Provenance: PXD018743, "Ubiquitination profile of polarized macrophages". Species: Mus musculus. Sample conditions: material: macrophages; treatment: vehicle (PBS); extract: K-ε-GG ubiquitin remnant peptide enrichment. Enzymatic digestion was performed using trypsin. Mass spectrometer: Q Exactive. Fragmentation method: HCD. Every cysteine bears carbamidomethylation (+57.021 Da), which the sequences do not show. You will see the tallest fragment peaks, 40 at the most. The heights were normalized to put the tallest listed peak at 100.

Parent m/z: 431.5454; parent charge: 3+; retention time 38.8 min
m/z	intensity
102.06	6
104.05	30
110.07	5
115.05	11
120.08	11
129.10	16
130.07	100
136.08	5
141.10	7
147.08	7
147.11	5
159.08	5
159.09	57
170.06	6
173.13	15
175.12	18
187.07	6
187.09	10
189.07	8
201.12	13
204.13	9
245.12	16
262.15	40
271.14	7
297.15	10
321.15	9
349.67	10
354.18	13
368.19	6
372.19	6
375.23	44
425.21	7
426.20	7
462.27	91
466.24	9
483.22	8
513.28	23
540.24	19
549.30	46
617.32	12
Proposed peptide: EK[GG]ADWSSLSR
Probability correct: 0.99
Runners-up: -
Modifications: a diglycine remnant of ubiquitin on K2 | Calculated monoisotopic mass: 1291.6157 Da | Precursor mass error: -1.0 ppm | Bonds covered: 7 of 9 | Source protein: Cytochrome c oxidase subunit 4 isoform 1, mitochondrial (Cox4i1, P19783) | Taxon: Mus musculus | Measured neutral mass: 1291.614 Da | Order not shown by the fragments: E1-K2, A3-D4
Assigned peaks: 102.06 is a1, 159.08 is int(AD-CO), 159.09 is Imm-W, 173.13 is int(SL-CO), 175.12 is y1, 187.07 is int(AD), 201.12 is int(SL), 245.12 is y2-NH3, 262.15 is y2, 354.18 is b2-H2O, 368.19 is y6(2+), 372.19 is b2, 375.23 is y3, 425.21 is b3-H2O, 462.27 is y4, 540.24 is b4-H2O, 549.30 is y5